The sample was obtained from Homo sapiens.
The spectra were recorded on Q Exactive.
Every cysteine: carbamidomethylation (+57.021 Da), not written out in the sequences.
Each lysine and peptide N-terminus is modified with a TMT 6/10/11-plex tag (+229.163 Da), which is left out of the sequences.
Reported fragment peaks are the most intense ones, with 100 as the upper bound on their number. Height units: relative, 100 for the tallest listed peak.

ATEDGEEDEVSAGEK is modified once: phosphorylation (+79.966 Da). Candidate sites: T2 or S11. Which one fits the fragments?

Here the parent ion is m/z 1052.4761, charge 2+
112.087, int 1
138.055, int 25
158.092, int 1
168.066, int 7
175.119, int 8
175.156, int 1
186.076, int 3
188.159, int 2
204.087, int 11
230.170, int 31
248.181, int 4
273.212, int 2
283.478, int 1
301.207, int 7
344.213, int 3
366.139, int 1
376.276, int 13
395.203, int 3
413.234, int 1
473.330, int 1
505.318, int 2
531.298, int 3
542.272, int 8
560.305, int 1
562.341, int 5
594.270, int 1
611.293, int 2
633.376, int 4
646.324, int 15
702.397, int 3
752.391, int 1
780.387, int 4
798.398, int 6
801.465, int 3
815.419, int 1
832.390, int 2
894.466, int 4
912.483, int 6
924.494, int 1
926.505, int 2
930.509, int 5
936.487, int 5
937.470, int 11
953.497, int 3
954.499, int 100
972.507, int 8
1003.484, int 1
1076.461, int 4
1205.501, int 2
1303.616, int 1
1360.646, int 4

It is S11, and not T2, that fits b3 at 531.298, b4 at 646.324 and b8 at 1076.461. S11 bears the modification, and the peptide is ATEDGEEDEVS(ph)AGEK.

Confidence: 99%
Annotation:
tag ion: 230.170
a1: 273.212
b1: 301.207
y1: 376.276
y2: 505.318
b3: 531.298
y3: 562.341
y4: 633.376
b4: 646.324
y5-H3PO4: 702.397
y6-H3PO4: 801.465
b6: 832.390
y7-H3PO4: 930.509
precursor-H3PO4^2: 1003.484
b8: 1076.461
b9: 1205.501
y10-H3PO4: 1303.616
y11-H3PO4: 1360.646